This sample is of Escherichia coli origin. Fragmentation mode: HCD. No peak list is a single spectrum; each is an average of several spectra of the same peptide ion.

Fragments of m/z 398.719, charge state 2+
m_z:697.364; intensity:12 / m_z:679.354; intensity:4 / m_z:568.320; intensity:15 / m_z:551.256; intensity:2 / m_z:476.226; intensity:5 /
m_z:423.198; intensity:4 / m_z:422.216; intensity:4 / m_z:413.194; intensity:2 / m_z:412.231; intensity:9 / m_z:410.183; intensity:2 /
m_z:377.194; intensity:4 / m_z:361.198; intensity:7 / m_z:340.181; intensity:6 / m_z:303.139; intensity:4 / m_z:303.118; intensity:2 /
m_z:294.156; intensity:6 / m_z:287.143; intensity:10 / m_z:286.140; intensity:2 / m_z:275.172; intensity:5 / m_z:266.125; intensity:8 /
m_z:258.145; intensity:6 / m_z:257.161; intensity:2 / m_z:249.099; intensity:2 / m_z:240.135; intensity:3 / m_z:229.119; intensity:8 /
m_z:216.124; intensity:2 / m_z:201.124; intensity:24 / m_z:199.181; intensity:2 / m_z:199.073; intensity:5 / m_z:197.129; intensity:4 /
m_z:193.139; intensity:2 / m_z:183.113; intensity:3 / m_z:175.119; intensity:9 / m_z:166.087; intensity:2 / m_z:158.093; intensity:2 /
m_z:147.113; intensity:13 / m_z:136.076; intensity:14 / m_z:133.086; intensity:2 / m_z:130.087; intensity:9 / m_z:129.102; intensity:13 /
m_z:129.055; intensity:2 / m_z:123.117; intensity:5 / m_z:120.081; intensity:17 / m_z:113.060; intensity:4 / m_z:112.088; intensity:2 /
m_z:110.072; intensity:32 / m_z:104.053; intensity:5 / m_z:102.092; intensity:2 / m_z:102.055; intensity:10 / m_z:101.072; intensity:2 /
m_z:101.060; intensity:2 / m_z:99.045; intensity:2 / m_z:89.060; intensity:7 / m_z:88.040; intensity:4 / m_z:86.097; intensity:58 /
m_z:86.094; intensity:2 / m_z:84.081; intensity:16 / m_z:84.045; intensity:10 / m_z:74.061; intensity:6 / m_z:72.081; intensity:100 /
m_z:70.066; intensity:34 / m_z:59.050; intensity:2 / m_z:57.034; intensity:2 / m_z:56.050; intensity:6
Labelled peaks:
- imm V, 72.081
- imm E-H2O, 84.045
- imm K-NH3, 84.081
- imm Q, 101.072
- imm E, 102.055
- imm H, 110.072
- y1-H2O, 129.102
- y1-NH3, 130.087
- y1, 147.113
- a2, 201.124
- b2, 229.119
- y2-H2O, 257.161
- a3, 258.145
- int HQ, 266.125
- y2, 275.172
- b3, 286.140
- int GVH, 294.156
- y6-H2O^2, 340.181
- y3, 412.231
- int GVHQ, 422.216
- int EGVH, 423.198
- y5, 568.320
- y6-H2O, 679.354
- y6, 697.364
Proposed sequence: VEGVHQK
Reliability: 0.99
Runners-up: n/a
Molecular formula: C34H57N11O11; Calculated mass: 795.4239 Da; Backbone bonds with an ion: 6 of 6; Source protein: D-3-phosphoglycerate dehydrogenase (serA, P0A9T0); Protein's organism: Escherichia coli